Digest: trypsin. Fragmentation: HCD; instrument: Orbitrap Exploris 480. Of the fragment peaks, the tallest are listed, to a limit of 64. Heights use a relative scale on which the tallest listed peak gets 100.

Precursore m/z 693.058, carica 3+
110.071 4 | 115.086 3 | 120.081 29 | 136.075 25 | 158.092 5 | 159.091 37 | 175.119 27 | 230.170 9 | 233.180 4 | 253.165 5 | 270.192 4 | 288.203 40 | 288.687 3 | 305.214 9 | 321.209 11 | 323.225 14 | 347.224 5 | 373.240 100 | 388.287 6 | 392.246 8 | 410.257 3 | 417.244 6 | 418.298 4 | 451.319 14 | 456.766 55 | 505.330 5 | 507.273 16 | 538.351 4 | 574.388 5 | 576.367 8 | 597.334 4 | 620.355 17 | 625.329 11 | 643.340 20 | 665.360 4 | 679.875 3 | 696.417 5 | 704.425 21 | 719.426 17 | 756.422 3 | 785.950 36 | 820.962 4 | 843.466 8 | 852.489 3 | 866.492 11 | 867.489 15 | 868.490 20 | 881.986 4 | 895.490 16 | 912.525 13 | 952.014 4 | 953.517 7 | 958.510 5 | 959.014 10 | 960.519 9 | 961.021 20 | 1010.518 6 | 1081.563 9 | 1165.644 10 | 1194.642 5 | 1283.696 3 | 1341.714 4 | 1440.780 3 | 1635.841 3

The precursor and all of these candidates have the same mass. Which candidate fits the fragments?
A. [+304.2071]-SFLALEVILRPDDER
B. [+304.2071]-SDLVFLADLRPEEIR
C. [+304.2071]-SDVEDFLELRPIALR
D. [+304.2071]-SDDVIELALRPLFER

Best fit: B
The counts of b and y ions that match are 5 for A, 16 for B, 8 for C and 6 for D.

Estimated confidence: almost certain, 99%
Fragment matches: 120.081 is imm(F); 158.092 is y1-17; 175.119 is y1; 270.192 is y2-18; 288.203 is y2; 305.214 is tag ion; 392.246 is b1; 417.244 is y3; 456.766 is y7^2; 507.273 is b2; 597.334 is y10-18^2; 620.355 is b3; 625.329 is y5-18; 643.340 is y5; 679.875 is y11^2; 719.426 is b4; 785.950 is y13^2; 843.466 is y14^2; 866.492 is b5; 895.490 is b13^2; 912.525 is y7; 1010.518 is y8-17; 1081.563 is y9-17; 1165.644 is b8; 1194.642 is y10-17; 1341.714 is y11-17; 1440.780 is y12-17